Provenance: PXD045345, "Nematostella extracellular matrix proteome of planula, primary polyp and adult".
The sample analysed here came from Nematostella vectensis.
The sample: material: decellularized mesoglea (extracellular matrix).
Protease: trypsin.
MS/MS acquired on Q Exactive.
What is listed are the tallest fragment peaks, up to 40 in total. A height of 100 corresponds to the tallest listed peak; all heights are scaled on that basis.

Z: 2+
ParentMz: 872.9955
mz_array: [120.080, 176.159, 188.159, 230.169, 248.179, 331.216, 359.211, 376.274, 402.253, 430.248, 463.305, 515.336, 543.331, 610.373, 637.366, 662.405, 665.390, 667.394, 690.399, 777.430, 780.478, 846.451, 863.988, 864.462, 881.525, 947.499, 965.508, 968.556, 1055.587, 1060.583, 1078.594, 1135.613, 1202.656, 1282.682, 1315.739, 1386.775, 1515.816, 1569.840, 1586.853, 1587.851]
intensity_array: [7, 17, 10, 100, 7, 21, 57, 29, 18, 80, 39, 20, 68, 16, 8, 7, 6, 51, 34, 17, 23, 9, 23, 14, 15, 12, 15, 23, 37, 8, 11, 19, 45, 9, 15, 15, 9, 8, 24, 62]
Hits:
#1 [TMT6plex]-EAIFSSTLGFSK[TMT6plex], almost certain
Chemical formula: C75[13C]8H131N15[15N]2O23; Intensity explained: 85%; Bond coverage: 11 of 11; Neutral mass: 1743.976 Da; Residues whose order the peaks leave open: none
Ions assigned: whole tag = 230.17 | b2 = 430.25 | b3 = 543.33 | b1 = 359.21 | y4 = 667.39 | y9 = 1202.66 | y2 = 463.31 | y8 = 1055.59 | b4 = 690.40 | y1 = 376.27 | y7 = 968.56 | y5 = 780.48 | precursor-H2O++ = 863.99 | a1 = 331.22 | a3 = 515.34 | b9 = 1135.61 | a2 = 402.25 | b5 = 777.43 | y3 = 610.37 | y11 = 1386.78 | b7 = 965.51 | y10 = 1315.74 | y6 = 881.53 | b6 = 864.46 | b7-H2O = 947.50 | b8 = 1078.59 | b6-H2O = 846.45 | b10 = 1282.68 | b8-H2O = 1060.58 | a4 = 662.41 | imm(F) = 120.08